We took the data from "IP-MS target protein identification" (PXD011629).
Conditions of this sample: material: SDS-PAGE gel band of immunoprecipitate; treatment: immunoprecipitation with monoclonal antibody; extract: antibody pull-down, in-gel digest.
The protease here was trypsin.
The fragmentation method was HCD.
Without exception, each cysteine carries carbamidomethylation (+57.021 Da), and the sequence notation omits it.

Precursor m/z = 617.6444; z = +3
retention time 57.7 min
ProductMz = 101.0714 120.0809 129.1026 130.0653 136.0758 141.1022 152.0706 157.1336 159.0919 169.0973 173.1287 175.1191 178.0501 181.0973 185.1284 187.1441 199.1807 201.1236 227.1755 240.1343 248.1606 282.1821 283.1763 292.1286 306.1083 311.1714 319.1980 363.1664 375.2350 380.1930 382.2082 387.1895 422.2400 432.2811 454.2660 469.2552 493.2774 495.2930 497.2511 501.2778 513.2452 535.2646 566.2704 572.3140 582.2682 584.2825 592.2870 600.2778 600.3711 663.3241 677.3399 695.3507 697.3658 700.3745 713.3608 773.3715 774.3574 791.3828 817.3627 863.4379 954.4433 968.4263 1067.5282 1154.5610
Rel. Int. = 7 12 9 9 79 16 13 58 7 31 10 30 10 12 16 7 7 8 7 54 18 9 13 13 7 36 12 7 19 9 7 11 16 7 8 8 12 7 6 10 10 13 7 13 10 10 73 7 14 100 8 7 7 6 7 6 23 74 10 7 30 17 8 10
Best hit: ALPAAAW[Oxidation]SLYQAGCSLR
Conf.: 0.75
Observed mass: 1849.911 Da
Fragment matches: imm Q at 101.0714; imm Y at 136.0758; internal-PA-CO at 141.1022; a2 at 157.1336; imm W at 159.0919; internal-PA at 169.0973; internal-SL-CO at 173.1287; y1 at 175.1191; b2 at 185.1284; internal-SL at 201.1236; internal-PAA at 240.1343; b3 at 282.1821; internal-YQ at 292.1286; internal-PAAA at 311.1714; internal-YQA at 363.1664; y3 at 375.2350; y7-H2O++ at 387.1895; b6 at 495.2930; internal-PAAAW[Oxidation] at 513.2452; y4 at 535.2646; y5 at 592.2870; internal-PAAAW[Oxidation]S at 600.2778; y6 at 663.3241; b7 at 697.3658; y7-H2O at 773.3715; y7-NH3 at 774.3574; y7 at 791.3828; y8 at 954.4433; y9 at 1067.5282; y10 at 1154.5610